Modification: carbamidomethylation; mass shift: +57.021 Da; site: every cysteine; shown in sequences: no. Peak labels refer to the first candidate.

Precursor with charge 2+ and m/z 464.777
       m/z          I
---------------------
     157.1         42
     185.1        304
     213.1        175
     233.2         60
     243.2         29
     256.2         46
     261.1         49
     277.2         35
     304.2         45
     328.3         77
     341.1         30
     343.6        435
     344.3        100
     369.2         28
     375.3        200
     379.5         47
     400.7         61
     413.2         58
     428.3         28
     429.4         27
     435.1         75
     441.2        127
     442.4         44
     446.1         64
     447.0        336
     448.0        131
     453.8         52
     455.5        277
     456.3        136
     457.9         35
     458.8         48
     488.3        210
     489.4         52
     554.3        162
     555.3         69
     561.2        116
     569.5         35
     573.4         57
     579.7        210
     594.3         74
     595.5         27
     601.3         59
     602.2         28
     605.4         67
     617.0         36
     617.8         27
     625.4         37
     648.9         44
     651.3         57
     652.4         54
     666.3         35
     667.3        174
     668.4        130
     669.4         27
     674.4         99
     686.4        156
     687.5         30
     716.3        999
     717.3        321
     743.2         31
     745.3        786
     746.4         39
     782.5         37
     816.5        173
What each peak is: y2+ +ER (304.2), y3+ +A (375.3), y4+ +L (488.3), y5+ +I (601.3), y6+ +D (716.3), b2+ +LV (213.1), b3+ +D (328.3), b4+ +I (441.2), b5+ +L (554.3), b6+ +A (625.4), y1-H2O+ (157.1), a2+ (185.1), a4+ (413.2), b4+ 13C (442.4), y4+ 13C (489.4), b5+ 13C (555.3), y5+ 13C (602.2), y6+ 13C (717.3)
Ranked matches: {"LVDILAER": "99%"}
Mods: none
Calculated monoisotopic mass: 927.5389 Da
Source protein: Adenylosuccinate synthetase, chloroplastic (PURA, A0A8T2QQL3)
Organism: Ceratopteris richardii
Observed mass: 927.539 Da
Order taken from the database: L1-V2, E7-R8

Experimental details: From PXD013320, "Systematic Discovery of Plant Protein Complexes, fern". Organism of origin: Ceratopteris richardii. Recorded for this sample: run type: fraction series; material: frond extract; extract: native extract, size exclusion chromatography. The enzyme used for digestion was trypsin. Acquisition instrument: Orbitrap Fusion. Fragment tolerance: 0.5 m/z.